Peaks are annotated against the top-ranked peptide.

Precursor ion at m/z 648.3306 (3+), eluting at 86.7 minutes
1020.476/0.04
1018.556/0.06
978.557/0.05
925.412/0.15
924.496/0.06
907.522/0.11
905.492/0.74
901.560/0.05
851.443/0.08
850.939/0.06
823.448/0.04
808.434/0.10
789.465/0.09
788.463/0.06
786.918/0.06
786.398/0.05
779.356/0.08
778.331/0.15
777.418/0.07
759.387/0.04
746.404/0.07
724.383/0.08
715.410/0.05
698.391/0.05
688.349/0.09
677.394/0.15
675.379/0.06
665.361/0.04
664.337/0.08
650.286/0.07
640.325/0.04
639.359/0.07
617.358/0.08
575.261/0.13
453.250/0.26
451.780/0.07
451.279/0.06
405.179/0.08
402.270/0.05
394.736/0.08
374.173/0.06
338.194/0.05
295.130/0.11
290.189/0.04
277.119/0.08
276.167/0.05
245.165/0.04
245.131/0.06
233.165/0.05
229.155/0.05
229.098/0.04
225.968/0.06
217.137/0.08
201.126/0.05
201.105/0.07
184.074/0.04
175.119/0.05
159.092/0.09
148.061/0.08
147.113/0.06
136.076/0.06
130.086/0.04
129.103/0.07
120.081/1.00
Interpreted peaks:
120.08 → F immonium
129.10 → y1-H2O
130.09 → y1-NH3
147.11 → y1
201.11 → PM-CO internal
201.13 → y2-NH3
217.14 → a2
229.10 → PM internal
245.13 → b2
277.12 → EF internal
374.17 → b3
402.27 → y4
405.18 → FEQ internal
453.25 → y8(2+)
575.26 → PMFQA internal
650.29 → b5
677.39 → y6
688.35 → PMFQAI internal
778.33 → b6
808.43 → y7
905.49 → y8
925.41 → b7
1020.48 → b8-H2O
Match: MLEFEQFLPMFQAIAK - almost certain
PTMs: none
Elemental formula: C92H139N19O23S2
Calculated monoisotopic mass: 1941.9733 Da
Precursor error: -1.7 ppm
Backbone bonds with an ion: 10 of 15
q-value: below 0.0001
Order taken from the database: M1-L2, F4-E5, F11-Q12, A13-A15

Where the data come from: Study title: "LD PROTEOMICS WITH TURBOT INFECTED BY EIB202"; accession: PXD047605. Sample source (organism): Scophthalmus maximus. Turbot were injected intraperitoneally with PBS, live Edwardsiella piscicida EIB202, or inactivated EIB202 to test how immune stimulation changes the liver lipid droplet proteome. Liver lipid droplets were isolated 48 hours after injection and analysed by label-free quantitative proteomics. The sample: material: liver lipid droplets; time: 48 hours post-injection; treatment: PBS injection (control). Digestion enzyme: trypsin. Spectra were acquired by HCD fragmentation; the instrument was Q Exactive HF.